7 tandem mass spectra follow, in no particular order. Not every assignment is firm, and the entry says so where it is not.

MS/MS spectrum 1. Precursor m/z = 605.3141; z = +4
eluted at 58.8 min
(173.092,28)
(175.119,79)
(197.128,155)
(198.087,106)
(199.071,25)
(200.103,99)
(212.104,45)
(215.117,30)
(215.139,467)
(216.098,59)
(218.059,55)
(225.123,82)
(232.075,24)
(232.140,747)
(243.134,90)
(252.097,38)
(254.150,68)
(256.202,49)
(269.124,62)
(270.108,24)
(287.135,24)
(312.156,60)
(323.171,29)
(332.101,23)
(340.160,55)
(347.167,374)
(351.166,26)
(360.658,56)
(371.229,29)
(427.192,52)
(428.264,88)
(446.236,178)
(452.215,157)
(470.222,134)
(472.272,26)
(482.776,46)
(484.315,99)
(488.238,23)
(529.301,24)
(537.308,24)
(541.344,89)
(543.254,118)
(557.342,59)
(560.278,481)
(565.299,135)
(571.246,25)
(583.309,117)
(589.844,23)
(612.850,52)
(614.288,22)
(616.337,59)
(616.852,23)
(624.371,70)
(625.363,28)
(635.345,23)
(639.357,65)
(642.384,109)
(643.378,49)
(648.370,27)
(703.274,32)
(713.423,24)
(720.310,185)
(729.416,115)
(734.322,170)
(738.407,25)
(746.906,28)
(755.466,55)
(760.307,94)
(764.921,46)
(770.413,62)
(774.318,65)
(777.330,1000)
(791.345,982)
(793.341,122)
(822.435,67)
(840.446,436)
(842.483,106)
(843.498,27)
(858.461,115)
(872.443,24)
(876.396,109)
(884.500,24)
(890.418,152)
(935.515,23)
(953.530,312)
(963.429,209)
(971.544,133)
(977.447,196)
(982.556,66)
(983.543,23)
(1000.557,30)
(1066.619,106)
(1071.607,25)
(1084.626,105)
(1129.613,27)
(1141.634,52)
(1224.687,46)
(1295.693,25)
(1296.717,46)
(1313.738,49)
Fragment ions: int TA (173.092) | y1 (175.119) | int QS-H2O (198.087) | int AQ (200.103) | y2-NH3 (215.117) | a2 (215.139) | int QS (216.098) | b2-H2O (225.123) | int GC(pam) (232.075) | y2 (232.140) | b2 (243.134) | int AQS-H2O (269.124) | int AQS (287.135) | b3-H2O (312.156) | y3 (347.167) | int IKE (371.229) | y4 (446.236) | b5-H2O (470.222) | int IKEI (484.315) | b5 (488.238) | y5-NH3 (543.254) | y5 (560.278) | b6-H2O (583.309) | b12-H2O++ (612.850) | b13-H2O++ (648.370) | b7 (729.416) | y6 (734.322) | b15++ (764.921) | y7-NH3 (774.318) | y7 (791.345) | b8-H2O (840.446) | b8 (858.461) | y8 (890.418) | b9-H2O (953.530) | b9 (971.544) | y9 (977.447) | b10-H2O (1066.619) | b10 (1084.626) | b11 (1141.634) | b12-H2O (1224.687) | b13-NH3 (1296.717) | b13 (1313.738)
Peptide candidates:
1) ELSGTIKEILGTAQSVGC(pam)NVDGR (confidence 0.75)
2) other (confidence 0.25)
Precursor neutral mass: 2417.227 Da

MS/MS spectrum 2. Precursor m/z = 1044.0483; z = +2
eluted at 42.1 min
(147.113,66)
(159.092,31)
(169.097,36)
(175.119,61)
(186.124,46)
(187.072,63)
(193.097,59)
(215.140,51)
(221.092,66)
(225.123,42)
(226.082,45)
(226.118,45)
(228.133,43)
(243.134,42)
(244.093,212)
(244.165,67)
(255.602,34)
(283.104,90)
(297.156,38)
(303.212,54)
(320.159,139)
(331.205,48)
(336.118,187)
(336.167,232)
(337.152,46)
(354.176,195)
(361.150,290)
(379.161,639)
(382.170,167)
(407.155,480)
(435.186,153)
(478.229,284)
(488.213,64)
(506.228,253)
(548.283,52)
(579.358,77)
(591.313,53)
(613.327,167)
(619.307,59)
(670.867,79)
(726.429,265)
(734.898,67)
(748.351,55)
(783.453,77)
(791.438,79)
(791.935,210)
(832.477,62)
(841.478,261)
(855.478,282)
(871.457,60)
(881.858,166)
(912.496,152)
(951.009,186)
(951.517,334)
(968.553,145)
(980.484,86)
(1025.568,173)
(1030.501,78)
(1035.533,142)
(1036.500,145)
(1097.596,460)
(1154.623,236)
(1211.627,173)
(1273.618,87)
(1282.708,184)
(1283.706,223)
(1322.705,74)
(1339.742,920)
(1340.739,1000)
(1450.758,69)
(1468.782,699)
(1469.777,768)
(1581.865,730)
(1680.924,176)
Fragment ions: y1 (147.113) | b2 (187.072) | int GY-CO (193.097) | int LE-CO (215.140) | int GY (221.092) | int LE-H2O (225.123) | b3-H2O (226.082) | int LE (243.134) | b3 (244.093) | y2 (303.212) | int GYV (320.159) | int DGY (336.118) | a4 (379.161) | b4 (407.155) | int DGYV (435.186) | a5 (478.229) | b5-H2O (488.213) | b5 (506.228) | y4 (579.358) | a6 (591.313) | b6 (619.307) | y5 (726.429) | y11++ (734.898) | b7 (748.351) | y12++ (791.438) | y6 (855.478) | y15++ (951.009) | y7-NH3 (951.517) | y7 (968.553) | parent-NH3++ (1035.533) | y8 (1097.596) | y9 (1282.708) | y9 13C (1283.706) | y10-NH3 (1322.705) | y10 (1339.742) | y10 13C (1340.739) | y11-H2O (1450.758) | y11 (1468.782) | y11 13C (1469.777) | y12 (1581.865) | y13 (1680.924)
Peptide candidates:
1) ADGYVLEGK(cam)ELEFYLRK (confidence 0.30)
2) ADGYVLEGKE(cam)LEFYLRK (confidence 0.25)
3) ADGYVLEGKELE(cam)FYLRK (confidence 0.15)
4) other (confidence 0.30)
The doubt is over which residue is modified.
Precursor neutral mass: 2086.082 Da

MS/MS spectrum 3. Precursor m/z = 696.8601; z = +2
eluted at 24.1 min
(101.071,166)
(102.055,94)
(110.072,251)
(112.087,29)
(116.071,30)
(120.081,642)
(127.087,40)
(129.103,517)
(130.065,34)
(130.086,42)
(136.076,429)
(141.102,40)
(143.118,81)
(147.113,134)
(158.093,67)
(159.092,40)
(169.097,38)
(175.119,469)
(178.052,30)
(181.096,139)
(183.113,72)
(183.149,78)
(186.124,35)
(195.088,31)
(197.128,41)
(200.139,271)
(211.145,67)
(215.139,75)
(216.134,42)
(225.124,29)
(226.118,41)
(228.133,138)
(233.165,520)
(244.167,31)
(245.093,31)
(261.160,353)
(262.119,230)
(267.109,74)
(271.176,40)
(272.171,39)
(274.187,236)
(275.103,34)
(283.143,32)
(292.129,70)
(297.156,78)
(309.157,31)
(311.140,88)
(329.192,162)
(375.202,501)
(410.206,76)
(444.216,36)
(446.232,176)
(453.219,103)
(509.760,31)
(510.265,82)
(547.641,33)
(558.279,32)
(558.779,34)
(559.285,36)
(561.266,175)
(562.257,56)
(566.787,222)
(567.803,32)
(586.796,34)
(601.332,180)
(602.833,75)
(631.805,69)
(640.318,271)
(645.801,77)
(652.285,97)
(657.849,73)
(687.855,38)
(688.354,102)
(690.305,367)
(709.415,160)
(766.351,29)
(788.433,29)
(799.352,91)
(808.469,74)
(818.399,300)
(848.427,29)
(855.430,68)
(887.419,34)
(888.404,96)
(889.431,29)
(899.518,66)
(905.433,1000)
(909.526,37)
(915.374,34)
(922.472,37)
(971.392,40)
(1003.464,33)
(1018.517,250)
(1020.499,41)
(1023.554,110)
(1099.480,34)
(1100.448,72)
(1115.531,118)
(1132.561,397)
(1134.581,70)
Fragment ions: imm. E (102.055) | imm. R-NH3 (112.087) | imm. F (120.081) | y1-NH3 (158.093) | y1 (175.119) | int NL-CO (200.139) | int SK (216.134) | int NL (228.133) | a2 (233.165) | b2 (261.160) | int FN (262.119) | y2 (274.187) | b3 (375.202) | y7-H2O++ (444.216) | y3 (446.232) | y7++ (453.219) | y8++ (509.760) | y4 (561.266) | y9++ (566.787) | y10-NH3++ (631.805) | y10++ (640.318) | parent-H2O++ (687.855) | y5 (690.305) | y6 (818.399) | y7-H2O (887.419) | y7-NH3 (888.404) | y7 (905.433) | y8 (1018.517) | y9-NH3 (1115.531) | y9 (1132.561)
Peptide candidates:
1) LFNLSKEDD(cam)VR (confidence 0.70)
2) other (confidence 0.30)
Precursor neutral mass: 1391.706 Da

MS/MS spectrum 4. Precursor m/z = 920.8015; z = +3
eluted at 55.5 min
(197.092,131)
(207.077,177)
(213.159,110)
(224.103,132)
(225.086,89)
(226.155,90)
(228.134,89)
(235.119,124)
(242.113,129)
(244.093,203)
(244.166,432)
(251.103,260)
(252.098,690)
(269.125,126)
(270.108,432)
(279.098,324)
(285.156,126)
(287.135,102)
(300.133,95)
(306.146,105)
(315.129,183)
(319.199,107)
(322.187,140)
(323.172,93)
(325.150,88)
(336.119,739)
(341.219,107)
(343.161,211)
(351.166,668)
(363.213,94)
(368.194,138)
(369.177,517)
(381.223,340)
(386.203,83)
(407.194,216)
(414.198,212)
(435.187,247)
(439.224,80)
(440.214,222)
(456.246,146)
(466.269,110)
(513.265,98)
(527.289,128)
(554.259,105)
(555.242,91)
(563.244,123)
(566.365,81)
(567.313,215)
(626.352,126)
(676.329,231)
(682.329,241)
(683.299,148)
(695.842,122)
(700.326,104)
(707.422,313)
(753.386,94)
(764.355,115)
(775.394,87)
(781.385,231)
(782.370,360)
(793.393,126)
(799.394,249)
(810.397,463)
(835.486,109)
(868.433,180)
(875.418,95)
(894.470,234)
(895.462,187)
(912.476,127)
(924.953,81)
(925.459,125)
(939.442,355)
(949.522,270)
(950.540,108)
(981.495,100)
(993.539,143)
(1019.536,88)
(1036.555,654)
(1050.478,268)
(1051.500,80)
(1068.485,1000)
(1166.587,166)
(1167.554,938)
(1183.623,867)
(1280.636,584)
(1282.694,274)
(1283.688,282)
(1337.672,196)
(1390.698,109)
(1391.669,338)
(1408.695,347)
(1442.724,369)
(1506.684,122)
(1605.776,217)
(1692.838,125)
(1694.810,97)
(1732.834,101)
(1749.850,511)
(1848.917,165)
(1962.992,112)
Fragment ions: none
Peptide candidates: unassigned
Precursor neutral mass: 2759.383 Da

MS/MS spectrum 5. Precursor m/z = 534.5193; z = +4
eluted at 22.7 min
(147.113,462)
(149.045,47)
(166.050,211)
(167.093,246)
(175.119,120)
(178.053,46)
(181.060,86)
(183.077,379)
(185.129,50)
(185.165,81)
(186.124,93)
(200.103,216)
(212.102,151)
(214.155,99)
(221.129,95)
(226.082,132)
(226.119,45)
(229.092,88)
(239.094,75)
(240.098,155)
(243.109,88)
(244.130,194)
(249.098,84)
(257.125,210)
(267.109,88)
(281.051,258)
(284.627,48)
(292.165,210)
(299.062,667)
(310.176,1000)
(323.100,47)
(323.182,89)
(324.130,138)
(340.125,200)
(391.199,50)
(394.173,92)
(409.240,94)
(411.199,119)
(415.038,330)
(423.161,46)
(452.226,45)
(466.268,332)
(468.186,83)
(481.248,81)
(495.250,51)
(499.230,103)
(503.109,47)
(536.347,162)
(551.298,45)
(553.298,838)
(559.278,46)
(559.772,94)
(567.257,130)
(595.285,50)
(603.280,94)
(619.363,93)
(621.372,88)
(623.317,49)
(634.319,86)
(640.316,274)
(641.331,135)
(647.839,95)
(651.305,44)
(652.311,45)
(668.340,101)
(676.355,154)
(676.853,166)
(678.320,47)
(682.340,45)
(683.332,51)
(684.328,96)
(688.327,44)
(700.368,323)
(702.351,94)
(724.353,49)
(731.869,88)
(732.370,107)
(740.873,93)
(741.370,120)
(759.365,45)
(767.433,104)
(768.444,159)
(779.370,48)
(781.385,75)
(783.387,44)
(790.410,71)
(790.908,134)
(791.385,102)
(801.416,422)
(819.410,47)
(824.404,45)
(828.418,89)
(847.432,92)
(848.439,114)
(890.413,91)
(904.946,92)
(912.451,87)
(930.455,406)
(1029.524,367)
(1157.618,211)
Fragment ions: y1 (147.113) | b2-NH3 (183.077) | b2 (200.103) | int SGV-H2O (226.119) | int NN (229.092) | int QN (243.109) | int SGV (244.130) | int QQ (257.125) | y2-H2O (292.165) | y2 (310.176) | int H(cam)K (323.182) | int EH(cam) (324.130) | int FSGV (391.199) | y3 (409.240) | int EH(cam)K (452.226) | y4 (466.268) | int VEH(cam)K (551.298) | y5 (553.298) | y11++ (676.355) | y11++ 13C (676.853) | y6 (700.368) | y12-H2O++ (731.869) | y12-NH3++ (732.370) | y12++ (740.873) | y12++ 13C (741.370) | y13++ (790.410) | y13++ 13C (790.908) | y7 (801.416) | y14++ (847.432) | y8-H2O (912.451) | y8 (930.455) | y9 (1029.524) | y10 (1157.618)
Peptide candidates:
1) AQQNNVEH(cam)KVETFSGVYK (confidence 0.55)
2) AQQNNVEHK(cam)VETFSGVYK (confidence 0.10)
3) AQQNNVE(cam)HKVETFSGVYK (confidence 0.05)
4) other (confidence 0.30)
The doubt is over which residue is modified.
Precursor neutral mass: 2134.048 Da

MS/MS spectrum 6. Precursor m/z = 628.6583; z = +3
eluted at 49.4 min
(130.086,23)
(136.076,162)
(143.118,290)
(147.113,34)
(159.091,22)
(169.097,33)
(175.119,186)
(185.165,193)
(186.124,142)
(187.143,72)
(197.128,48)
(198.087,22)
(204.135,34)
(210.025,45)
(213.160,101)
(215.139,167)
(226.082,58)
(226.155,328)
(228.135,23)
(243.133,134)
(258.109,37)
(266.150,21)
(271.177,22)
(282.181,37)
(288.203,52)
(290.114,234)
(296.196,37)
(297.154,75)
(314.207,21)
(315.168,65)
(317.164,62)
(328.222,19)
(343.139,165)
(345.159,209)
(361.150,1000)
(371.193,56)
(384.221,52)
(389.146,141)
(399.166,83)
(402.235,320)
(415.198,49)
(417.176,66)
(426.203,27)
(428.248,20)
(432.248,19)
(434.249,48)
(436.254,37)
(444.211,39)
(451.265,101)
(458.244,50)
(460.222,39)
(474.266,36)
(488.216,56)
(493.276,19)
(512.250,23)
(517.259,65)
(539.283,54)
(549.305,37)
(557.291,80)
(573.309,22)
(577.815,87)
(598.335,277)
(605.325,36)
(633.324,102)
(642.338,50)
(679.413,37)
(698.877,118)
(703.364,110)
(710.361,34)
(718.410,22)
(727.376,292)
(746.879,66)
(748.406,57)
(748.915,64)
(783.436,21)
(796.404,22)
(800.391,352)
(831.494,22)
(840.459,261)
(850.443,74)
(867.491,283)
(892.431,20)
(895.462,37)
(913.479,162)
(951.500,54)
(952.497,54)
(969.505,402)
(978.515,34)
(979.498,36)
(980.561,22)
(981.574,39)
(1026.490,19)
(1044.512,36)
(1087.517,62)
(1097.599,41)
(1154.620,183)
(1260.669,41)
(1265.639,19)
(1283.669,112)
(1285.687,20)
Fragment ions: imm. Y (136.076) | y1 (175.119) | a3 (198.087) | b3 (226.082) | y2-NH3 (271.177) | y2 (288.203) | int EGK-H2O (297.154) | int EGK (315.168) | a4 (361.150) | b4 (389.146) | int D(-h2o)GYV (417.176) | int LEGK (428.248) | int EGKE (444.211) | y3 (451.265) | a5 (460.222) | b5 (488.216) | y8++ (549.305) | y9++ (577.815) | y4 (598.335) | y10-H2O++ (633.324) | y10++ (642.338) | y11++ (698.877) | y5 (727.376) | y12++ (748.406) | y12++ 13C (748.915) | y6 (840.459) | y7-H2O (951.500) | y7-H2O 13C (952.497) | y7 (969.505) | b10-H2O (1026.490) | y8 (1097.599) | y9 (1154.620) | y10 (1283.669)
Peptide candidates:
1) AD(-h2o)GYVLEGKELEFYLR (confidence 0.85)
2) other (confidence 0.15)
PTMs: dehydration on D2
Explained intensity: 45%
From protein: Small ribosomal subunit protein eS8 (RPS8, P62241)
Protein positions: 185-200
Organism: Homo sapiens
Precursor neutral mass: 1882.953 Da
Order not shown by the fragments: A1-G3

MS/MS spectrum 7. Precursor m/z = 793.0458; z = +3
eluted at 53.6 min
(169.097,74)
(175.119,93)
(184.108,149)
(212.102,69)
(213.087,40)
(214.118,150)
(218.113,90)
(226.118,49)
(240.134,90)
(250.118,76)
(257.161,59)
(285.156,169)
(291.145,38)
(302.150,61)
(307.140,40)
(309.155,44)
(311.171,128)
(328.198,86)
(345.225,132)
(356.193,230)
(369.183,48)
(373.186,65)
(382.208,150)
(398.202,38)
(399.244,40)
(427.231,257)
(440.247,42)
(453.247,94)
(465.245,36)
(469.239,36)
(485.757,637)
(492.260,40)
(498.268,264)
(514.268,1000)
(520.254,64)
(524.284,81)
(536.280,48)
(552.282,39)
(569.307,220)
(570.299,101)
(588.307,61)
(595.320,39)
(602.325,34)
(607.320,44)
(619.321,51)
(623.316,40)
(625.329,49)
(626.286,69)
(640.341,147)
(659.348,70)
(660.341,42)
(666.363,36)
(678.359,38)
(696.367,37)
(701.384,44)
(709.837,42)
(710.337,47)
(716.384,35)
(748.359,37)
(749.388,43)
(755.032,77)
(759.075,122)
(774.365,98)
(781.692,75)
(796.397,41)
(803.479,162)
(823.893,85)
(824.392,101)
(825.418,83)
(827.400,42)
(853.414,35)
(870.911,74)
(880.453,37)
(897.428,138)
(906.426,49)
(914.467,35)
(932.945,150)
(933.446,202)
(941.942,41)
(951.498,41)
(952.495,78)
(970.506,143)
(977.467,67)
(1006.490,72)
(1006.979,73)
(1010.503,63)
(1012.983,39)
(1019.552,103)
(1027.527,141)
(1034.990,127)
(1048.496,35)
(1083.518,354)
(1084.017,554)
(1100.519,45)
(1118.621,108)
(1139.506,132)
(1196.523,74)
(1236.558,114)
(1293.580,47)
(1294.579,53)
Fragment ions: y1 (175.119) | a2 (184.108) | b2 (212.102) | y2-NH3 (257.161) | b3-H2O (291.145) | int PGF (302.150) | b3 (309.155) | y3-NH3 (328.198) | y3 (345.225) | int PGFA (373.186) | y9++ (514.268) | int PGFAF (520.254) | y5-H2O (570.299) | y5 (588.307) | int PGFAFV (619.321) | y6 (659.348) | y12++ (709.837) | y12++ 13C (710.337) | y20+++ (755.032) | y14++ (823.893) | y14++ 13C (824.392) | y15++ (897.428) | y16++ (932.945) | y16++ 13C (933.446) | y9-NH3 (1010.503) | y9 (1027.527) | y18++ (1034.990) | y19++ (1083.518) | y19++ 13C (1084.017)
Peptide candidates:
1) NPPGFAFVEFEDPRDAAD(cam)AVR (confidence 0.70)
2) other (confidence 0.30)
Precursor neutral mass: 2376.116 Da

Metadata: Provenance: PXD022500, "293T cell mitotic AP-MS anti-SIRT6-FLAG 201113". Sample species: Homo sapiens. The study asks how SIRT6 and the anaphase-promoting complex (APC/C) regulate each other during mitosis. HEK293T cells stably expressing FLAG-tagged SIRT6 or an empty vector were arrested in mitosis with paclitaxel, and anti-FLAG immunoprecipitates were analysed by affinity purification mass spectrometry to find SIRT6 interaction partners. Paclitaxel-arrested 293T cells lysed, anti-FLAG immunoprecipitation, SDS-PAGE, in-gel tryptic digestion; nano-LC C18 120 min gradient, Q Exactive HF-X DDA, ion trap CID MS/MS; Sequest HT/Proteome Discoverer and SAINT scoring. Experimental condition: strain: HEK293T; material: cells; treatment: paclitaxel (mitotic arrest); time: mitosis; medium: DMEM with 10% fetal bovine serum; extract: anti-FLAG immunoprecipitation, in-gel digest. The enzyme used for digestion was trypsin. Fragmentation by HCD.